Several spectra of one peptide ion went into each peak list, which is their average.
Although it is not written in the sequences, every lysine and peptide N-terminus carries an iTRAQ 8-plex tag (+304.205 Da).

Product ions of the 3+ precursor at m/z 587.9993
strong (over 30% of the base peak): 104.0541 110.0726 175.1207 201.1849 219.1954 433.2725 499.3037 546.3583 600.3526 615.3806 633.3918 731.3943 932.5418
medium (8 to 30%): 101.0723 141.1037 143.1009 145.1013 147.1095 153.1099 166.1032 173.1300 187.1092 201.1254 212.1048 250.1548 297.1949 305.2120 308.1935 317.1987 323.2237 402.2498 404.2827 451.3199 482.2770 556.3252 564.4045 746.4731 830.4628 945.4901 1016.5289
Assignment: QLSIADVMTPGGIR, probability 99%
Modifications: only the fixed ones; Chemical formula: C69[13C]7H132N21[15N]O23S; Species: Escherichia coli; Order not shown by the fragments: G11-I13
Assignments: imm(Q) (101.0723) | imm(M) (104.0541) | LS-CO internal (173.1300) | y1 (175.1207) | LS internal (201.1254) | PGG internal (212.1048) | y5++ (250.1548) | whole tag (305.2120) | y4 (402.2498) | b1 (433.2725) | y5-NH3 (482.2770) | y5 (499.3037) | b2 (546.3583) | y6 (600.3526) | b3-H2O (615.3806) | b3 (633.3918) | y7 (731.3943) | b4 (746.4731) | y8 (830.4628) | b6 (932.5418) | y9 (945.4901) | y10 (1016.5289)

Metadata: The sample derives from Escherichia coli. Fragmentation method: HCD.